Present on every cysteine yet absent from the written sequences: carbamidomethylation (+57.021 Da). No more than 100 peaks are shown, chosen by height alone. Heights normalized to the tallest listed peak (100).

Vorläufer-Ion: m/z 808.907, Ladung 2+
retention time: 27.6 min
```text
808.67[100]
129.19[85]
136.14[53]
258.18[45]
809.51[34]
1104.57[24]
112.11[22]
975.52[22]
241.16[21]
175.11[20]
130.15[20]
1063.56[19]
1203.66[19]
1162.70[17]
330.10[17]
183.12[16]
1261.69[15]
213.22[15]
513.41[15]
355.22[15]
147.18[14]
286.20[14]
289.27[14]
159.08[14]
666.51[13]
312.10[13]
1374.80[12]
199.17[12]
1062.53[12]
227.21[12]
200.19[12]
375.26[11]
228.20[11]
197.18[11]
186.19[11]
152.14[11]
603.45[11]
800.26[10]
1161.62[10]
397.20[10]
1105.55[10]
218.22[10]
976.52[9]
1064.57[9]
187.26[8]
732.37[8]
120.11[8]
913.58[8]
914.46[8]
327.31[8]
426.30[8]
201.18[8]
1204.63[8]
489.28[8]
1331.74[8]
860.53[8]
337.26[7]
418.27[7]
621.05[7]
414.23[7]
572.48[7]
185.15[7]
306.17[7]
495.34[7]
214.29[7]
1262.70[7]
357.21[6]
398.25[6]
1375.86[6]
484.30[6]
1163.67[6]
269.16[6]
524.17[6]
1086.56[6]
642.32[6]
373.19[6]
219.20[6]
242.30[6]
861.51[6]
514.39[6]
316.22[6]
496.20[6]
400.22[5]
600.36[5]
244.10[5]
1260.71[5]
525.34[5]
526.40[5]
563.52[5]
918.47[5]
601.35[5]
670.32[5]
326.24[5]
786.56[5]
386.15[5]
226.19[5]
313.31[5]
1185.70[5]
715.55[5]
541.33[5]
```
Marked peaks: [(129.19, "y1-H2O"), (258.18, "a2"), (1104.57, "y10"), (975.52, "y9"), (1203.66, "y11"), (513.41, "b4"), (147.18, "y1"), (286.20, "b2"), (289.27, "y3"), (666.51, "y12++"), (603.45, "y6"), (800.26, "parent-H2O++"), (397.20, "b3-NH3"), (1105.55, "y10 isotope"), (218.22, "y2"), (976.52, "y9 isotope"), (732.37, "y7"), (1204.63, "y11 isotope"), (489.28, "y5"), (1331.74, "y12"), (418.27, "y4"), (414.23, "b3"), (495.34, "b4-H2O"), (269.16, "b2-NH3"), (1086.56, "y10-H2O"), (642.32, "b5"), (514.39, "b4 isotope"), (400.22, "y4-H2O"), (600.36, "b10++"), (918.47, "y8"), (1185.70, "y11-H2O")]
Putative peptide: WVKVEGWENAEAAK
Match probability: 0.99
Formula: C74H109N19O22
Monoisotopic mass: 1615.7995 Da
Share of listed intensity explained: 35%
Backbone bonds with an ion: 12 of 13
Organism: Escherichia coli
Precursor neutral mass: 1615.799 Da
Residues the ladder does not order: W1-V2

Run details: The sample was taken from Escherichia coli. The sample: material: cell pellet; medium: Mueller-Hinton II broth; time: overnight culture. The sample was digested using trypsin. MS/MS on Orbitrap Fusion Lumos, fragmentation by HCD. Low-resolution MS/MS; allow 0.5 m/z on fragment masses.